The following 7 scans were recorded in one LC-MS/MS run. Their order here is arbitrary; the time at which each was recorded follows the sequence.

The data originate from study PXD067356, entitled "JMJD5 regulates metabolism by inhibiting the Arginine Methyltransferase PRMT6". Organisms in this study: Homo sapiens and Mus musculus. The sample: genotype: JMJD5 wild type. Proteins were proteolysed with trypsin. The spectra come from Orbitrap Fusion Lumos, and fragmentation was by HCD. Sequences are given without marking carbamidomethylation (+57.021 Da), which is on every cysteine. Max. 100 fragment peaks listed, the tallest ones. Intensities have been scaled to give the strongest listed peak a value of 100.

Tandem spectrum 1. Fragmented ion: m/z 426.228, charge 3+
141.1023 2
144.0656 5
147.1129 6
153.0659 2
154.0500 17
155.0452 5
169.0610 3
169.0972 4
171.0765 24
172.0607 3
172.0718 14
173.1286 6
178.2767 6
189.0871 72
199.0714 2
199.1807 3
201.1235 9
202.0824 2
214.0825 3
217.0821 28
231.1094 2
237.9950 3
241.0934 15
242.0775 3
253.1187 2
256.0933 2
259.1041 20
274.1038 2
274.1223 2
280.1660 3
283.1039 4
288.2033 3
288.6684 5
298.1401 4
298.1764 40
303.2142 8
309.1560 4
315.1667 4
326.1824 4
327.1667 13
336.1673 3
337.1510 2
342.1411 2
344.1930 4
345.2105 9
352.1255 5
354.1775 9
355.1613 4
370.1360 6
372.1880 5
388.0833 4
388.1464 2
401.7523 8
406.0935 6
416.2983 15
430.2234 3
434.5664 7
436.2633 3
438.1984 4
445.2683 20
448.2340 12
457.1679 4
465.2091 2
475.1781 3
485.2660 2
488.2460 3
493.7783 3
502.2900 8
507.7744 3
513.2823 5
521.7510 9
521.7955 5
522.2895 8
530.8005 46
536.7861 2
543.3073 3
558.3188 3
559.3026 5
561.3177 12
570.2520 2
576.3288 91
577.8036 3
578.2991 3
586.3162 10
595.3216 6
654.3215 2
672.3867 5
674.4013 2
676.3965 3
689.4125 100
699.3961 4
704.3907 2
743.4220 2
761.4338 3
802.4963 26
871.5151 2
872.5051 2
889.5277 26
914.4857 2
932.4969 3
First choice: SEGNSLICLRK [99%]
Explained peaks:
147.1129 → y1
172.0718 → int GN
173.1286 → int SL-CO
189.0871 → a2
199.0714 → b2-H2O
201.1235 → int SL
202.0824 → int NS
217.0821 → b2
241.0934 → int GNS-H2O
256.0933 → b3-H2O
259.1041 → int GNS
274.1038 → b3
274.1223 → int IC
288.6684 → y4++
303.2142 → y2
315.1667 → int NSL
345.2105 → y5++
370.1360 → b4-H2O
372.1880 → int GNSL
388.1464 → b4
401.7523 → y6++
416.2983 → y3
430.2234 → int CLR
436.2633 → y7-H2O++
445.2683 → y7++
457.1679 → b5-H2O
475.1781 → b5
493.7783 → y8-NH3++
502.2900 → y8++
521.7955 → y9-H2O++
522.2895 → y9-NH3++
530.8005 → y9++
543.3073 → int ICLR
558.3188 → y4-H2O
559.3026 → y4-NH3
570.2520 → b6-H2O
576.3288 → y4
586.3162 → y10-H2O++
595.3216 → y10++
672.3867 → y5-NH3
689.4125 → y5
802.4963 → y6
871.5151 → y7-H2O
872.5051 → y7-NH3
889.5277 → y7
Elution time: 27.9 minutes

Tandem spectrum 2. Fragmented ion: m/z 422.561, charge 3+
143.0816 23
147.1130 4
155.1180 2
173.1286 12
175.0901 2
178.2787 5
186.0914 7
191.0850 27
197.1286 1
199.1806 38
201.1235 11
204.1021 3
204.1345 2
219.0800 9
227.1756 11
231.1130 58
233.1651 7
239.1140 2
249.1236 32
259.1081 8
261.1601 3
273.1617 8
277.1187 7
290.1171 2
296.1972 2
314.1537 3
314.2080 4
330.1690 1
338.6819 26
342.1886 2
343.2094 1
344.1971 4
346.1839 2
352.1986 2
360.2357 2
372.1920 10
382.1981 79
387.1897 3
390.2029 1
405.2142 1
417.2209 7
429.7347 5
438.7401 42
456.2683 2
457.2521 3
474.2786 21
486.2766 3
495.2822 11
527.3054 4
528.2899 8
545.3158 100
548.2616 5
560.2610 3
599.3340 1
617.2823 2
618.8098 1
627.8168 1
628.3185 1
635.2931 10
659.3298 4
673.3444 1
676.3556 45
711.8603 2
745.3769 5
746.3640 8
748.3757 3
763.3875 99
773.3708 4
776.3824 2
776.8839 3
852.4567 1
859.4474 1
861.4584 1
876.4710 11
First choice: EFLLSMANRGK [99%]
Explained peaks:
147.1130 → y1
173.1286 → int LS-CO
191.0850 → int SM-CO
199.1806 → int LL-CO
201.1235 → int LS
204.1345 → y2
219.0800 → int SM
227.1756 → int LL
233.1651 → int FL-CO
249.1236 → a2
259.1081 → b2-H2O
261.1601 → int FL
273.1617 → y5++
277.1187 → b2
290.1171 → int SMA
296.1972 → int LLS-H2O
314.2080 → int LLS
330.1690 → y6-NH3++
338.6819 → y6++
342.1886 → int ANR
343.2094 → y3-NH3
360.2357 → y3
372.1920 → b3-H2O
382.1981 → y7++
390.2029 → b3
429.7347 → y8-H2O++
438.7401 → y8++
456.2683 → y4-H2O
457.2521 → y4-NH3
474.2786 → y4
486.2766 → y9-H2O++
495.2822 → y9++
528.2899 → y5-NH3
545.3158 → y5
659.3298 → y6-NH3
676.3556 → y6
745.3769 → y7-H2O
746.3640 → y7-NH3
763.3875 → y7
859.4474 → y8-NH3
876.4710 → y8
Elution time: 34.6 minutes

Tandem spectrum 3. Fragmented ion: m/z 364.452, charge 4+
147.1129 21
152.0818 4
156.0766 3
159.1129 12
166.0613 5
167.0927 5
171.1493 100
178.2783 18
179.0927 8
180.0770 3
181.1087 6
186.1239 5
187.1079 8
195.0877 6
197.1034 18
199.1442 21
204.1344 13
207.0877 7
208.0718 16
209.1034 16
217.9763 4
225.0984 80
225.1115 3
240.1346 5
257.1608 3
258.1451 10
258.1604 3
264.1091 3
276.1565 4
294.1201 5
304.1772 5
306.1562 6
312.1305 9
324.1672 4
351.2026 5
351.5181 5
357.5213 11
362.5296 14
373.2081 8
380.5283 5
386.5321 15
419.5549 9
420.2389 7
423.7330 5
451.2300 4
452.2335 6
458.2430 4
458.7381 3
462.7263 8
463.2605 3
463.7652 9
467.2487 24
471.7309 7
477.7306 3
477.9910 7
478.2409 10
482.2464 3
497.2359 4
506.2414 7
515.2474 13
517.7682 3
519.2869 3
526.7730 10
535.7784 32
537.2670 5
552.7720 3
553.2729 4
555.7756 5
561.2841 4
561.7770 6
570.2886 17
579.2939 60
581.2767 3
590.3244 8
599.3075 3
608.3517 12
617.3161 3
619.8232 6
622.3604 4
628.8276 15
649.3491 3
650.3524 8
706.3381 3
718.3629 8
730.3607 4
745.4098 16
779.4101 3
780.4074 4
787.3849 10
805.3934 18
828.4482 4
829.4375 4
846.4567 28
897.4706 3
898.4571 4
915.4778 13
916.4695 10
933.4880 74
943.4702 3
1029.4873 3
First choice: VVVSHSTHRTFGK [99%]
Explained peaks:
147.1129 → y1
171.1493 → a2
186.1239 → y2-H2O
187.1079 → y2-NH3
197.1034 → int SH-CO
199.1442 → b2
204.1344 → y2
207.0877 → int SH-H2O
225.0984 → int SH
294.1201 → int SHS-H2O
306.1562 → int VSH-H2O
312.1305 → int SHS
324.1672 → int VSH
351.2026 → y3
357.5213 → y9+++
373.2081 → y6++
386.5321 → y10+++
419.5549 → y11+++
423.7330 → y7++
458.2430 → y8-H2O++
458.7381 → y8-NH3++
467.2487 → y8++
482.2464 → int STHR
526.7730 → y9-H2O++
535.7784 → y9++
570.2886 → y10-H2O++
579.2939 → y10++
608.3517 → y5
619.8232 → y11-H2O++
628.8276 → y11++
745.4098 → y6
828.4482 → y7-H2O
829.4375 → b8-H2O
846.4567 → y7
915.4778 → y8-H2O
916.4695 → y8-NH3
933.4880 → y8
Elution time: 16.4 minutes

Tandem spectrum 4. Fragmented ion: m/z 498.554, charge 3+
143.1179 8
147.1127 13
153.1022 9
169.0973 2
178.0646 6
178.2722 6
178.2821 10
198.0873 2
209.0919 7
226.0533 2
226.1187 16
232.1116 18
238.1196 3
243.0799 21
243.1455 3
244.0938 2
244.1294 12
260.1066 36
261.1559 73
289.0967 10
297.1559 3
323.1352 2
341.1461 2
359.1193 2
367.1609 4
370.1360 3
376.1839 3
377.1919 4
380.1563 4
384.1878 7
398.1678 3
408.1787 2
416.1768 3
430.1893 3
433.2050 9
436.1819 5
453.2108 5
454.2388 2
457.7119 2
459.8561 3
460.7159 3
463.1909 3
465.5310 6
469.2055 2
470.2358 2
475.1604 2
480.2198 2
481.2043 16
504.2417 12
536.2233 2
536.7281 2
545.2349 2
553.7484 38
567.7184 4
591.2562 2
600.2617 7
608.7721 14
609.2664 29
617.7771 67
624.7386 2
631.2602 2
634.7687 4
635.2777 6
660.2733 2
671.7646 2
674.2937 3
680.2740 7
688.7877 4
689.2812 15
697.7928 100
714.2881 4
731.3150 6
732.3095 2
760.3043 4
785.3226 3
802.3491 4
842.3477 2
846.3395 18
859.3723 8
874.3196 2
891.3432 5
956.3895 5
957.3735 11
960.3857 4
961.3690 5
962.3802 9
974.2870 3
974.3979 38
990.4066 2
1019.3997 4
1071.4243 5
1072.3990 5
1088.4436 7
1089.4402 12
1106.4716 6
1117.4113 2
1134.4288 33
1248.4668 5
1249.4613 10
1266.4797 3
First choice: VCQGEREMAGDNK [99%]
Explained peaks:
147.1127 → y1
232.1116 → a2
243.1455 → y2-H2O
244.0938 → int AGD
244.1294 → y2-NH3
260.1066 → b2
261.1559 → y2
289.0967 → int CQ
376.1839 → y3
416.1768 → y4-NH3
430.1893 → b7++
433.2050 → y4
460.7159 → y8++
465.5310 → y12+++
475.1604 → int CQGE
504.2417 → y5
545.2349 → y10-NH3++
553.7484 → y10++
608.7721 → y11-H2O++
609.2664 → y11-NH3++
617.7771 → y11++
635.2777 → y6
688.7877 → y12-H2O++
689.2812 → y12-NH3++
697.7928 → y12++
842.3477 → b7-NH3
859.3723 → b7
990.4066 → b8
Elution time: 10.3 minutes

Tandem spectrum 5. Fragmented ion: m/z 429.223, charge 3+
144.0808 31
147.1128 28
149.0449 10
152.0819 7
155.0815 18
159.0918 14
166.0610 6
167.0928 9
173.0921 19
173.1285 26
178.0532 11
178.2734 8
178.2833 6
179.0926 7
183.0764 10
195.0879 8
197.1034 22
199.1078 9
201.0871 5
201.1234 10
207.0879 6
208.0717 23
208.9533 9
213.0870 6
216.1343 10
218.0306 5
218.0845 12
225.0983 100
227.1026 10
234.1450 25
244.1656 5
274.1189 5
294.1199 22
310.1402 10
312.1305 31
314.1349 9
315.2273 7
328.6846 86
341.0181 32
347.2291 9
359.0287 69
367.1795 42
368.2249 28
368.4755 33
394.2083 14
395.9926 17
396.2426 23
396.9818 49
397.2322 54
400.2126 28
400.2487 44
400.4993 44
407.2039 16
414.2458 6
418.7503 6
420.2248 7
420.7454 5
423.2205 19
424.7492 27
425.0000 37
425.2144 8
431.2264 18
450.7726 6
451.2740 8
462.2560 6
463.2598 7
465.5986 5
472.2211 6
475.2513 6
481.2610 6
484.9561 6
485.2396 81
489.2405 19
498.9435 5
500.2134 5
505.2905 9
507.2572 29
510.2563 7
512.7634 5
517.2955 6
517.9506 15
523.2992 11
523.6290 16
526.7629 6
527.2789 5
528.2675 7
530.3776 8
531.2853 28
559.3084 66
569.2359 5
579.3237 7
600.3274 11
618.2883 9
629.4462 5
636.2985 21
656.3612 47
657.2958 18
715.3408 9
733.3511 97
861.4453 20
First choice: SHSIKPESWSK [99%]
Explained peaks:
147.1128 → y1
159.0918 → imm. W
197.1034 → a2
207.0879 → b2-H2O
216.1343 → y2-H2O
225.0983 → b2
234.1450 → y2
294.1199 → b3-H2O
310.1402 → y5-NH3++
312.1305 → b3
314.1349 → int PES
367.1795 → y6++
400.2126 → y10+++
407.2039 → b4-H2O
420.2248 → y3
423.2205 → precursor-H2O+++
425.2144 → b4
431.2264 → y7++
489.2405 → y4-H2O
500.2134 → int PESW
507.2572 → y4
526.7629 → b9++
531.2853 → y9++
618.2883 → y5-H2O
636.2985 → y5
715.3408 → y6-H2O
733.3511 → y6
861.4453 → y7
Elution time: 20.1 minutes

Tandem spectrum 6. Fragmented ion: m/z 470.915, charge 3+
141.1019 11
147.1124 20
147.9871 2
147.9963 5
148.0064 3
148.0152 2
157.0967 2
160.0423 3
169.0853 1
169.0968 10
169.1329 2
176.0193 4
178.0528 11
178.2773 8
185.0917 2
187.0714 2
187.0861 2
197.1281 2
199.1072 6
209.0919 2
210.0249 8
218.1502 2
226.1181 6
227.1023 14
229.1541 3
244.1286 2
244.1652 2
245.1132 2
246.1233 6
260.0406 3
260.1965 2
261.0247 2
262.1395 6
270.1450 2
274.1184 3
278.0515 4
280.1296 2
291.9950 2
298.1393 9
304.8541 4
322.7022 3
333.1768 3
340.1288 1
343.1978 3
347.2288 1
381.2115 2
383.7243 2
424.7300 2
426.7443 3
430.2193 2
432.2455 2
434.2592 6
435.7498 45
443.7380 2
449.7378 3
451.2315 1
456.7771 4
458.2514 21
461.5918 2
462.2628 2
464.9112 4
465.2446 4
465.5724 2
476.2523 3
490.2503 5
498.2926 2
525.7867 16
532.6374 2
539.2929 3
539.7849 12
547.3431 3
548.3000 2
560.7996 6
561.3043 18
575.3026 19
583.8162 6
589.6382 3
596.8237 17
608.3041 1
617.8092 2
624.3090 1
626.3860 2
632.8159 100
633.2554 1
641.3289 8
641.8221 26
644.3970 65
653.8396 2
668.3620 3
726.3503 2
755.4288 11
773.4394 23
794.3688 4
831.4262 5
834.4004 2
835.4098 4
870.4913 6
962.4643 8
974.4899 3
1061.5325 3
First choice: SWRVRYMVADK [99%]
Explained peaks:
147.1124 → y1
244.1286 → y2-H2O
245.1132 → y2-NH3
246.1233 → a2
262.1395 → y2
274.1184 → b2
333.1768 → y3
343.1978 → b5++
424.7300 → b6++
430.2193 → b3
432.2455 → y4
464.9112 → precursor-H2O+++
465.2446 → precursor-NH3+++
490.2503 → b7++
539.7849 → b8++
560.7996 → y9-NH3++
575.3026 → b9++
624.3090 → b10-NH3++
632.8159 → b10++
653.8396 → y10-NH3++
668.3620 → b5-NH3
726.3503 → y6
831.4262 → b6-NH3
962.4643 → b7-NH3
1061.5325 → b8-NH3
Elution time: 29.0 minutes

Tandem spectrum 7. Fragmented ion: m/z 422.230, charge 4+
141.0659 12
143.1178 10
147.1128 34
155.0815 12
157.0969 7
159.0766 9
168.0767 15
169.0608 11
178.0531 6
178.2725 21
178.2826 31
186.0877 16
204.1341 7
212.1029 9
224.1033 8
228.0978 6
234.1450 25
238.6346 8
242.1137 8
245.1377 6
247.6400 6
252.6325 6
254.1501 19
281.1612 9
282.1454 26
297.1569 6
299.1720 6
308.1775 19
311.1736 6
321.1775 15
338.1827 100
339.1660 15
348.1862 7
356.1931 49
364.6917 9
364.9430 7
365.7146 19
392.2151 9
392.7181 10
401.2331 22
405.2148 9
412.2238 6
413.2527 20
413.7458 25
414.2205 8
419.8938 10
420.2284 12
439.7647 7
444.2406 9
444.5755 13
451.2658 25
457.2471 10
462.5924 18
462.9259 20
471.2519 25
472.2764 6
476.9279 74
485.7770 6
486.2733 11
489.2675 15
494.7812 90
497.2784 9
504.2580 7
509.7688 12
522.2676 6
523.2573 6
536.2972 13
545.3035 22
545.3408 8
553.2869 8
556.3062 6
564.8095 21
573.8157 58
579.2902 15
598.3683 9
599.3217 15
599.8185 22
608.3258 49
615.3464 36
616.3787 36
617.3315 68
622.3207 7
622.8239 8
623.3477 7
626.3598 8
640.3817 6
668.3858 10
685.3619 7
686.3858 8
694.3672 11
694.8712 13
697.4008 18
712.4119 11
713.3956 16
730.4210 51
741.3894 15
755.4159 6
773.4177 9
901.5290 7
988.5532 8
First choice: QGLGPSGTSGARKPASSK [99%]
Explained peaks:
141.0659 → int GT-H2O
147.1128 → y1
155.0815 → int GP
159.0766 → int GT
168.0767 → b2-H2O
169.0608 → b2-NH3
186.0877 → b2
224.1033 → int GPS-H2O
234.1450 → y2
242.1137 → int GPS
245.1377 → y5++
281.1612 → b3-H2O
282.1454 → b3-NH3
299.1720 → b3
321.1775 → y3
338.1827 → b4-H2O
339.1660 → b4-NH3
356.1931 → b4
392.2151 → y4
413.7458 → y8-H2O++
444.2406 → y14+++
444.5755 → y14+++ M+1
451.2658 → y9++
471.2519 → y5-H2O
485.7770 → y10-H2O++
489.2675 → y5
494.7812 → y10++
522.2676 → b6-H2O
523.2573 → b6-NH3
536.2972 → y11-H2O++
545.3035 → y11++
564.8095 → y12-H2O++
573.8157 → y12++
579.2902 → b7-H2O
599.3217 → b13++
599.8185 → b13++ M+1
608.3258 → y13-H2O++
617.3315 → y13++
685.3619 → y15-H2O++
694.3672 → y15++
694.8712 → y15++ M+1
901.5290 → y9
988.5532 → y10
Probable co-eluting peptide: LNERLAK [z=2] - y5 616.3787, b5 626.3598, b6 697.4008, y6 730.4210
Elution time: 15.1 minutes